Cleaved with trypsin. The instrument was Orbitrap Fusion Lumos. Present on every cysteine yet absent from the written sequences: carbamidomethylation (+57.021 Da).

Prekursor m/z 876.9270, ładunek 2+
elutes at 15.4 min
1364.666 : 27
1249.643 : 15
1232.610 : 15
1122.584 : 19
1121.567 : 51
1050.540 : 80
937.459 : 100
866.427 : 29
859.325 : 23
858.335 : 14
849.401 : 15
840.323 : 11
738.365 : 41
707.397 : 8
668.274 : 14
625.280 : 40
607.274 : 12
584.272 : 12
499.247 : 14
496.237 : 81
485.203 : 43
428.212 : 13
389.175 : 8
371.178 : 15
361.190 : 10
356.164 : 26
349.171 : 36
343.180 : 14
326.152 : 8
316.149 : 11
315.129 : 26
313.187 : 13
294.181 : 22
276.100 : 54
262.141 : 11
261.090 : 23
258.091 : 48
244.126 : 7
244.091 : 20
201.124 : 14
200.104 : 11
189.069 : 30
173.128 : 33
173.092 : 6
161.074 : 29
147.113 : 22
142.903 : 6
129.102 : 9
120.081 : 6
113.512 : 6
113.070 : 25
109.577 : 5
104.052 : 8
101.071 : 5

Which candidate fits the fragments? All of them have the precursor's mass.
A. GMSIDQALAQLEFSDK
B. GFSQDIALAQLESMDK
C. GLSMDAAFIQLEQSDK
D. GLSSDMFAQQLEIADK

Pick A, GMSIDQALAQLEFSDK.

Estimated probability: 0.99
Fragment assignments: 101.071 is immonium Q; 104.052 is immonium M; 120.081 is immonium F; 129.102 is y1-H2O; 147.113 is y1; 161.074 is a2; 173.128 is int(SI-CO); 189.069 is b2; 200.104 is int(QA); 201.124 is int(SI); 244.091 is int(DQ); 244.126 is y2-H2O; 258.091 is b3-H2O; 262.141 is y2; 276.100 is b3; 313.187 is int(QAL); 315.129 is int(DQA); 316.149 is int(SID); 349.171 is y3; 371.178 is b4-H2O; 428.212 is int(IDQA); 496.237 is y4; 607.274 is y5-H2O; 625.280 is y5; 738.365 is y6; 849.401 is y7-NH3; 866.427 is y7; 937.459 is y8; 1050.540 is y9; 1121.567 is y10; 1232.610 is y11-NH3; 1249.643 is y11; 1364.666 is y12